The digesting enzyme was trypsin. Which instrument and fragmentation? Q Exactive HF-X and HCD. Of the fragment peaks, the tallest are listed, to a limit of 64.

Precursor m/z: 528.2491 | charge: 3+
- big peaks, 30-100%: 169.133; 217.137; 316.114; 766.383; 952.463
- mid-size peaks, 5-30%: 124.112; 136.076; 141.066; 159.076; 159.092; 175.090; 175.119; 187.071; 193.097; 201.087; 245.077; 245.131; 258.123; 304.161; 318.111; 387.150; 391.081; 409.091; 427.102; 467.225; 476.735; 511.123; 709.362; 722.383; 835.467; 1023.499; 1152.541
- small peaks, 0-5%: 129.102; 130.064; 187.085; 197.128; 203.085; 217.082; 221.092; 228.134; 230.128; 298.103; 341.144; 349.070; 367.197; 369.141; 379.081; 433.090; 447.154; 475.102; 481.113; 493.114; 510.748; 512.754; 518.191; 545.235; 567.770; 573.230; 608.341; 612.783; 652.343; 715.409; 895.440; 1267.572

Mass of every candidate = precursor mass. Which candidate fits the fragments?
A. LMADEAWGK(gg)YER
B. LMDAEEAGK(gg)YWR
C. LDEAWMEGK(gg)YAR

Best fit: A

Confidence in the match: 99%
Peak labels: {"Imm-Y": 136.076, "int AD-CO": 159.076, "Imm-W": 159.092, "int MA-CO": 175.090, "y1": 175.119, "int AD": 187.071, "int EA": 201.087, "int MA": 203.085, "int DE-CO": 217.082, "a2": 217.137, "int AW-CO": 230.128, "int DE": 245.077, "b2": 245.131, "int AW": 258.123, "int ADE-H2O": 298.103, "y2": 304.161, "int ADE": 316.114, "int MAD": 318.111, "int ADEA": 387.150, "int MADE": 447.154, "y3": 467.225, "y6 2+": 476.735, "y8-H2O 2+": 567.770, "y4": 709.362, "y5": 766.383, "y6": 952.463, "y7": 1023.499, "y8": 1152.541, "y9": 1267.572}
Likely interfering peptide: GYINLQGYK (2+, m/z 528.28): b2 221.092, y3 367.197, y5 608.341, y6 722.383, y7 835.467